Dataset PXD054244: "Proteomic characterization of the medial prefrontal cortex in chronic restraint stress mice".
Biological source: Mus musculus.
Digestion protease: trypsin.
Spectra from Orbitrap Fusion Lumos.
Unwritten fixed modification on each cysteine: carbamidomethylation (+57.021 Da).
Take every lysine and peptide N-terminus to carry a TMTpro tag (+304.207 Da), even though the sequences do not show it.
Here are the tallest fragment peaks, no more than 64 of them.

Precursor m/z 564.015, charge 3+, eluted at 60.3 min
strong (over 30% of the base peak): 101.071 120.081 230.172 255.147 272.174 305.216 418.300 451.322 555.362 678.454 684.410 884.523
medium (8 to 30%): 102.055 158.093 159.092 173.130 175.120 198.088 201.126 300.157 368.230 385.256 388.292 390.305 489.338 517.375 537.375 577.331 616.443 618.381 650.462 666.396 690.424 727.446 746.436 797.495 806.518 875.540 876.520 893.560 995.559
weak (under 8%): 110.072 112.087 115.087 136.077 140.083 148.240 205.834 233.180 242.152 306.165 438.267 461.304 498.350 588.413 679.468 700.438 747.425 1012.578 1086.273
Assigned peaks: 175.120: y_1 +R; 272.174: y_2 +P; 385.256: y_3 +L; 498.350: y_4 +L; 555.362: y_5 +G; 684.410: y_6 +E; 797.495: y_7 +L; 884.523: y_8 +S; 1012.578: y_9 +Q; 418.300: b_1 +L; 678.454: b_3 +FI; 806.518: b_4 +Q; 893.560: b_5 +S; 158.093: y_1-NH3; 255.147: y_2-NH3; 368.230: y_3-NH3; 666.396: y_6-H2O; 995.559: y_9-NH3; 875.540: b_5-H2O; 876.520: b_5-NH3; 390.305: a_1; 537.375: a_2; 650.462: a_3; 173.130: SL-CO internal; 201.126: SL internal; 242.152: IQ internal; 300.157: LEG internal; 101.071: immonium Q; 102.055: immonium E; 112.087: immonium R-NH3; 120.081: immonium F; 305.216: cleaved tag
Proposed sequence: LFIQSLEGLLPR
ID confidence: near certain, 99%
Elemental formula: C73[13C]7H133N17[15N]2O20; Monoisotopic mass: 1689.0150 Da; Bonds covered: 10 of 11; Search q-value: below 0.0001; Protein: Brefeldin A-inhibited guanine nucleotide-exchange protein 3 (Arfgef3, Q3UGY8); Protein's organism: Mus musculus; Measured neutral mass: 1689.023 Da; Order not fixed by the main ion series: F2-I3